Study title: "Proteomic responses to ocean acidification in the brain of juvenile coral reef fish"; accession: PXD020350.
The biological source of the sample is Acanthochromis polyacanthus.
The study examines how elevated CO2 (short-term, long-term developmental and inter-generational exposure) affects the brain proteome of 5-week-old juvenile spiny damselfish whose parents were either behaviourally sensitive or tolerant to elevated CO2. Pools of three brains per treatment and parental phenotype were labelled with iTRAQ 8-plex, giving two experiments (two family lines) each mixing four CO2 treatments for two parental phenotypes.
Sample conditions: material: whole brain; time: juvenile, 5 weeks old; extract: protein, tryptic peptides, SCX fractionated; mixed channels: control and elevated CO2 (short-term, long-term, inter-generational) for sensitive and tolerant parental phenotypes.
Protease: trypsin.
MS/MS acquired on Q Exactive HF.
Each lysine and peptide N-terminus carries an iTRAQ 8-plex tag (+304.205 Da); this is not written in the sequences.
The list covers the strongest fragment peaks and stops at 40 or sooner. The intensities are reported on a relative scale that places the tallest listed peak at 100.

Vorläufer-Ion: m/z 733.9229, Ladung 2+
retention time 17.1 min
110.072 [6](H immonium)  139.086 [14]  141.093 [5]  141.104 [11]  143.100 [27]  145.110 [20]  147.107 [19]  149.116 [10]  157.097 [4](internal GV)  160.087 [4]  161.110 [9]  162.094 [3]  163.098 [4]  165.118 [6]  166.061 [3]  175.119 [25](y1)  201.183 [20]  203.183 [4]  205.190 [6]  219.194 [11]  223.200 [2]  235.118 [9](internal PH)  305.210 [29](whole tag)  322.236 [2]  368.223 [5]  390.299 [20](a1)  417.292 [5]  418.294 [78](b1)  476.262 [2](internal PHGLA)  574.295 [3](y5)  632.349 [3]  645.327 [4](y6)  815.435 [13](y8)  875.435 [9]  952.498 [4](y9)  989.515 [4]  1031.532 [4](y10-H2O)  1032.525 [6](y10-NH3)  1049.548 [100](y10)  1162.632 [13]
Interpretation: IPHGLAGVQDR (firm, 99%)
Matched intensity: 58%
Bonds covered: 6 of 10
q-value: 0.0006
Species: Acanthochromis polyacanthus
Measured neutral mass: 1465.831 Da
Stretches of unproven order: G4-L5, G7-D10